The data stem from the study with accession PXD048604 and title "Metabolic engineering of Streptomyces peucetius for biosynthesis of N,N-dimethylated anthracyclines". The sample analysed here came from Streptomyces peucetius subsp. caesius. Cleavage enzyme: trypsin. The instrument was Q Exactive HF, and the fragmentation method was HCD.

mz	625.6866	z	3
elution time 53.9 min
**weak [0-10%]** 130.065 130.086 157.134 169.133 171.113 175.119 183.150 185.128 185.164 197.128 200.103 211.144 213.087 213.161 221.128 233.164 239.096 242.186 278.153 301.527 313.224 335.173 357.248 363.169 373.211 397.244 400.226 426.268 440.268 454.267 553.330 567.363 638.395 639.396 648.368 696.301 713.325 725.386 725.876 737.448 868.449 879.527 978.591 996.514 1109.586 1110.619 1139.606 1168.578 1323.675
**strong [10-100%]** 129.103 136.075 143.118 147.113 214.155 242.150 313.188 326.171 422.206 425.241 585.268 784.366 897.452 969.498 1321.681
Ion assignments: 147.11 [y1 +K], 278.15 [y2 +M], 335.17 [y3 +G], 422.21 [y4 +S], 585.27 [y5 +Y], 713.33 [y6 +Q], 784.37 [y7 +A], 897.45 [y8 +I], 996.51 [y9 +V], 1109.59 [y10 +L], 1321.68 [y12 +PD], 725.39 [y13++ +K], 171.11 [b1 +(cam)-I], 242.15 [b2 +A], 313.19 [b3 +A], 426.27 [b4 +L], 879.53 [b8], 440.27 [b8++], 978.59 [b9 +V], 129.10 [y1-H2O], 130.09 [y1-NH3], 696.30 [y6-NH3], 143.12 [a1], 214.16 [a2], 157.13 [internal AL-CO], 185.13 [internal AL], 185.16 [internal LV-CO], 200.10 [internal AQ], 213.09 [internal PD], 213.16 [internal LV], 242.19 [internal LK], 313.22 [internal ALK], 326.17 [internal PDL], 363.17 [internal AQY], 425.24 [internal PDLV], 454.27 [internal LKPD], 136.08 [imm(Y)]
Match: (cam)-IAALKPDLVIAQYSGMK (prob. 90%)
Monoisotopic mass: 1874.0336 Da; Matched intensity: 80%; Cleavages seen: 15 of 16; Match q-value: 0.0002; Protein: Iron-siderophore ABC transporter substrate-binding protein (OGH68_30810, A0ABY6IEI3); Residues: 133-149; Taxon: Streptomyces peucetius; Precursor neutral mass: 1874.038 Da; Order not fixed by the main ion series: P6-D7